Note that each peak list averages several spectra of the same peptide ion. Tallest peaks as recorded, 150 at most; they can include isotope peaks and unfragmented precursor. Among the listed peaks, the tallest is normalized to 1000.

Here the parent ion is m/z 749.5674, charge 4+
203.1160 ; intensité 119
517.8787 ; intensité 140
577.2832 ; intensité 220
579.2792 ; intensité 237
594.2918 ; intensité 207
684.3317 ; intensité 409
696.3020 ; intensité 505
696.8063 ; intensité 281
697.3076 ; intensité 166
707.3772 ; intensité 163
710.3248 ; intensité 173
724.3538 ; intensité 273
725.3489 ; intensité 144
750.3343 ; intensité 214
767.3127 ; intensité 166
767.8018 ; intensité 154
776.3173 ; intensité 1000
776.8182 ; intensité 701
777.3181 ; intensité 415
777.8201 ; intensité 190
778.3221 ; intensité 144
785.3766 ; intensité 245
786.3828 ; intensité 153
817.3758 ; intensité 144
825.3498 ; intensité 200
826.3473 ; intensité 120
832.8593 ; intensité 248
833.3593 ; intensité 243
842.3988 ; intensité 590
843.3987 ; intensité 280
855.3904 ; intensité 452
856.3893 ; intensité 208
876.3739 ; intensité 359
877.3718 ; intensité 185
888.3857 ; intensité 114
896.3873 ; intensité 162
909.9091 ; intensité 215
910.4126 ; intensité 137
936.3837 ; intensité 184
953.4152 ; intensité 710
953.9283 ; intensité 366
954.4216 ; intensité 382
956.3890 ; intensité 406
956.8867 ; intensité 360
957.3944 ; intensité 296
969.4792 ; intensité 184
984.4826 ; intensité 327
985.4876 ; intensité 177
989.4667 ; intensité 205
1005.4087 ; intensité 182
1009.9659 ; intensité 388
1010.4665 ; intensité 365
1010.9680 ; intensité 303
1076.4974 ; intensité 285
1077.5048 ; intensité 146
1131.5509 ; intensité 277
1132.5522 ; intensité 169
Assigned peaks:
| m/z | ion |
|---|---|
| 684.3317 | y6+ |
| 785.3766 | y7+ +T |
| 842.3988 | y8+ +G |
| 989.4667 | y9+ +F |
| 1076.4974 | y10+ +S |
| 696.3020 | y13++ +GEE |
| 776.3173 | y14++ +C[+57.0215] |
| 517.8787 | y14+++ |
| 832.8593 | y15++ +I |
| 876.3739 | y16++ +S |
| 956.3890 | y17++ +C[+57.0215] |
| 579.2792 | b5+ |
| 710.3248 | b6+ +M |
| 825.3498 | b7+ +D |
| 896.3873 | b8+ +A |
| 953.4152 | b9+ +G |
| 767.3127 | y14-H2O++ |
| 767.8018 | y14-NH3++ |
| 936.3837 | b9-NH3+ |
| 696.8063 | y13++ isotope |
| 697.3076 | y13++ 2nd isotope |
| 776.8182 | y14++ isotope |
| 777.3181 | y14++ 2nd isotope |
| 777.8201 | y14++ 3rd isotope |
| 786.3828 | y7+ isotope |
| 826.3473 | b7+ isotope |
| 833.3593 | y15++ isotope |
| 843.3987 | y8+ isotope |
| 954.4216 | b9+ isotope |
| 956.8867 | y17++ isotope |
| 957.3944 | y17++ 2nd isotope |
| 1077.5048 | y10+ isotope |
Hits:
1. FFGNLMDAGMC[+57.0215]SIC[+57.0215]GEESFGTGSDHIR [firm, 99%]
Molecular formula: C125H187N35O43S4 | Matched intensity: 64% | Bond coverage: 15 of 26 | Order not fixed by the main ion series: F1-L5, G15-E17, G22-R27

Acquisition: Taxonomy: Zea mays. Method used for fragmentation: CID.